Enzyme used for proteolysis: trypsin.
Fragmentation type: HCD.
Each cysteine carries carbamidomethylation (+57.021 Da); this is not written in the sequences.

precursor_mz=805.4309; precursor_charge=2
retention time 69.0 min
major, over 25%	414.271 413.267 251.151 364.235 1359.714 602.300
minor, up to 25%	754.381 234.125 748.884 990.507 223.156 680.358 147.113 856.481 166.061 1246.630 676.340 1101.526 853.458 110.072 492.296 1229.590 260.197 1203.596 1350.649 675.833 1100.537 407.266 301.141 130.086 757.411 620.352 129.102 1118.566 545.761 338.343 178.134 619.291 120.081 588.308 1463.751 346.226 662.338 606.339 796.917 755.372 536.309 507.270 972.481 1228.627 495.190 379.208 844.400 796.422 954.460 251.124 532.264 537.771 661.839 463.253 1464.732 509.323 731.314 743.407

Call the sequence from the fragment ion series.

Charge 2+ and m/z 805.4309 put the neutral mass of the precursor at 1608.847 Da.

y fragments, read from the C-terminus, starting with one water and one proton (19.018):
y1 147.113: +128.095 = K
y2 260.197: +113.084 = L/I
y3 407.266: +147.069 = F
y4 536.309: +129.043 = E
y6 754.381: +218.072 = perhaps A + M(+15.99), or M + S (order unknown)
y7 853.458: +99.077 = V
y8 990.507: +137.049 = H
y9 1118.566: +128.059 = Q
y10 1246.630: +128.064 = Q
y11 1359.714: +113.084 = L/I
Delta (MH+ - last y): 250.14 = perhaps H + L/I (order unknown)

b series, read from the N-terminus, beginning at a proton (1.007):
b2 251.151: +250.144 = perhaps H + L/I (order unknown)
b3 364.235: +113.084 = L/I
b4 492.296: +128.061 = Q
b5 620.352: +128.056 = Q
b6 757.411: +137.059 = H
b7 856.481: +99.070 = V
b? 1203.596: +347.115 = a stretch of undetermined residues
b? 1350.649: +147.053 = F
b? 1463.751: +113.102 = L/I
Beyond the last b ion, up to the whole peptide (MH+, less water): 128.09 = K

Result: [250.144]LQQHV[218.072]EFLK, incomplete where a mass is shown. L is written for L/I.

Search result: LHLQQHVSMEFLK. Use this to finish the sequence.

250.144: LH, 250.143 by calculation
218.072: SM, 218.073 by calculation
Its calculated mass is 1608.845 Da, and the precursor gives 1608.847.

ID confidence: 0.99
Interpreted peaks: immonium H 110.072, immonium F 120.081, y1-18 129.102, y1-17 130.086, y1 147.113, a2 223.156, b2 251.151, y2 260.197, b3-18 346.226, b3 364.235, b6(2+) 379.208, y3 407.266, b8-18(2+) 463.253, b4 492.296, internal SMEF 495.190, internal HLQQ 507.270, y4 536.309, b10(2+) 602.300, b5 620.352, b11(2+) 675.833, b11(2+) iso1 676.340, y11(2+) 680.358, y12(2+) 748.884, y6 754.381, b6 757.411, prec-18(2+) 796.422, prec-17(2+) 796.917, y7 853.458, b7 856.481, y8 990.507, y9 1118.566, b10 1203.596, y10-18 1228.627, y10-17 1229.590, y10 1246.630, b11 1350.649, y11 1359.714, b12 1463.751